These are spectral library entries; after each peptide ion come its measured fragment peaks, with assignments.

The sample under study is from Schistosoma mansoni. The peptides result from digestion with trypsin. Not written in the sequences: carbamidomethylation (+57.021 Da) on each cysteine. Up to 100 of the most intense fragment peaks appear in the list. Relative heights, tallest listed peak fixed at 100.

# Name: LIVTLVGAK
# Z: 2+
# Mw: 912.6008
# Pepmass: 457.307
  peak_mz      Int.     label
=============================
   69.070         2
   72.082         7 V immonium
   74.061         2 T immonium
   80.305         1
   80.309         2
   84.045         3
   84.081         4 K-NH3 immonium
   86.097       100 L/I immonium
  102.055         2
  110.072         4
  120.081         4
  129.102         5    y1-H2O
  136.076         5
  139.124        20
  147.113         3        y1
  173.128         1
  175.119         6
  183.113         1
  183.149         1
  185.165         1
  187.144         1 internal TL-CO
  199.181        39        a2
  201.124         2    y2-NH3
  215.139         4 internal TL
  227.175        10        b2
  243.134         2
  275.171         9        y3
  296.197         4 internal IVT-H2O
  300.155         1
  314.208         1 internal IVT
  374.240         7        y4
  404.226         1
  428.252         1
  446.263         1
  487.324         5        y5
  488.283         3
  508.289         3
  559.344         1
  588.372        11        y6
  601.367         4
  602.760         1
  621.372         4
  634.316         3
  662.340         1
  670.378         1
  687.440        29        y7
  688.385         4
  702.415         6
  733.805         1
  799.480         1
  800.526         1        y8
  801.472         4
Confidence: near certain

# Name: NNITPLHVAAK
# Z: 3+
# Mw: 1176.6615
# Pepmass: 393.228
  peak_mz      Int.     label
=============================
   84.045         5
   84.081        44 K-NH3 immonium
   86.097       100 L/I immonium
   87.056        36        a1
   88.040        25
   98.024         5
  102.056         2
  110.072        41 H immonium
  120.081        11
  124.039         3
  129.102        38    y1-H2O
  131.082        11
  136.076         5
  138.066         2
  142.061         7
  143.118         3 internal VA-CO
  147.113        32        y1
  157.134         2
  167.045         7
  170.056         4
  171.113         8 internal VA
  175.119         9
  183.113         8
  183.149        24 internal PL-CO
  184.072        18
  187.144         9 internal IT-CO
  195.040        11
  198.845         5
  199.108         2 internal TP
  200.140        18    y2-H2O
  201.098         3        a2
  209.140         5 internal HV-CO
  210.124         2
  211.108         2
  211.144        10 internal PL
  212.067        18    b2-NH3
  215.139         3 internal IT
  218.150        15        y2
  219.150         3
  228.134         2 internal NI
  229.093        18        b2
  237.134         9 internal HV
  238.119        16
  251.151         3 internal LH
  253.094         2
  259.165        22
  263.103         6
  263.161         2     y5 2+
  265.939         1
  266.114         6
  266.151         1
  267.134         7
  279.145         1
  280.129        20
  283.238         6
  288.203         3
  289.187        16        y3
  290.161         2
  294.144         3
  295.129         3
  308.124         5
  308.171         4 internal HVA
  320.209         2
  322.140         2
  325.152         2    b3-NH3
  339.167         2
  348.203        17 internal PLH
  350.219         2 internal LHV
  360.202         2
  364.152         1
  367.164         2
  378.213         5
  388.255        21        y4
  397.218         2
  403.737         1
  421.256         4 internal LHVA
  435.357         1
  447.272        11 internal PLHV
  449.252         6 internal TPLH
  459.267         2
  482.236         3
  490.277         2
  492.295         4
  502.302         4
  507.306         3
  518.309        12 internal PLHVA
  525.315        55        y5
  530.310         3
  548.317         2
  561.352         2
  589.343        14 internal PLHVAA
  607.358         3
  619.359         3
  638.398        33        y6
  648.386         2
  690.394         2
  735.452        65        y7
  757.413        10
  836.494        11        y8
 1100.074         3
Confidence: near certain